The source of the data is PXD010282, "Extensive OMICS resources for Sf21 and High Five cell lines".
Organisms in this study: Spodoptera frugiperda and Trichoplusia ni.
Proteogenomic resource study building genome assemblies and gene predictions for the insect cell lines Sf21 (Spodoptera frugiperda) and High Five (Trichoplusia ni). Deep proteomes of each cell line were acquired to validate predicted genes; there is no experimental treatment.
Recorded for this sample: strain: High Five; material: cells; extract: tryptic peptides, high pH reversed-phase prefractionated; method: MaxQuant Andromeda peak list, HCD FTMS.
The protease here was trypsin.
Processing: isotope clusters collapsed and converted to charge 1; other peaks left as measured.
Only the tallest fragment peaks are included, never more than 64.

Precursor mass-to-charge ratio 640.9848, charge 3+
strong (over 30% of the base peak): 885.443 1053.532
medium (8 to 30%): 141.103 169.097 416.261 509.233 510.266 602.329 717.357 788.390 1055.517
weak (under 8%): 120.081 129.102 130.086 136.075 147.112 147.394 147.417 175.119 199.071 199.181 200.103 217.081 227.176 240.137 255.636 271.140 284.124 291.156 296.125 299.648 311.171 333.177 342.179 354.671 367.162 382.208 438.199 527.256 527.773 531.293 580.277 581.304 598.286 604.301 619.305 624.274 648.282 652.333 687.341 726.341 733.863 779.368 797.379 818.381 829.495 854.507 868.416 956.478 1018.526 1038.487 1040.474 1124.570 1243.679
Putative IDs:
1) ESPAAAAQAAPAPADADGALR, probability 0.99
Modifications: none
Formula: C80H129N25O30
Calculated monoisotopic mass: 1919.9337 Da
Error: -0.6 ppm
Cleavages seen: 13 of 20
Source protein: Cyclin-T-like (LOC113504303, A0A7E5WQB7)
Organism: Trichoplusia ni
Precursor neutral mass: 1919.933 Da
Order not fixed by the main ion series: E1-S2, P3-A7, G18-L20
Peak annotations:
141.103 → int PA-CO
169.097 → int PA
175.119 → y1
199.071 → b2-H2O
200.103 → int AQ
217.081 → b2
240.137 → int PAA
271.140 → int AAQ
284.124 → int PAD
296.125 → b3-H2O
311.171 → int PAAA
342.179 → int AAAQ
367.162 → b4-H2O
382.208 → int PAAAA
416.261 → y4
438.199 → b5-H2O
509.233 → b6-H2O
510.266 → int PAAAAQ
531.293 → y5
580.277 → b7-H2O
598.286 → b7
602.329 → y6
717.357 → y7
726.341 → b8
779.368 → b9-H2O
788.390 → y8
797.379 → b9
868.416 → b10
885.443 → y9
956.478 → y10
1053.532 → y11
1124.570 → y12